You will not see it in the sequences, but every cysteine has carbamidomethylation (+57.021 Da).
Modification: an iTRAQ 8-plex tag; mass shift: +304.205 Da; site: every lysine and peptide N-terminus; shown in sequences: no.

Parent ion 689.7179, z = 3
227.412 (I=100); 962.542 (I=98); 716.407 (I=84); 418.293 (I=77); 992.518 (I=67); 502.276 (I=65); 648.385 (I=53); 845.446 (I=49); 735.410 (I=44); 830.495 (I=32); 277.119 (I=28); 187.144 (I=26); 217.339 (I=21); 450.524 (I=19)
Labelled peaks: 502.28 [y4]; 716.41 [y6]; 845.45 [y7]; 992.52 [y8]; 418.29 [b1]; 648.39 [b3]; 735.41 [b4]; 962.54 [b6]; 830.50 [b5-H2O]; 277.12 [FE internal]
Peptide candidates:
* LTESLNIFETIVNNR, probability 0.99
PTMs: only the fixed ones; Molecular formula: C84[13C]7H151N24[15N]O29; Error: +0.2 ppm; Intensity explained: 78%; Bond coverage: 8 of 14; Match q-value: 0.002; Measured neutral mass: 2066.132 Da; Residues the ladder does not order: T2-E3, L5-N6, T10-I11, V12-R15

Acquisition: Source species: Capra hircus. Sample details: strain: Anhui white goat; material: ovary; itraq mix: prepubertal and pubertal ovaries. The sample was digested using trypsin. MS used: Q Exactive HF.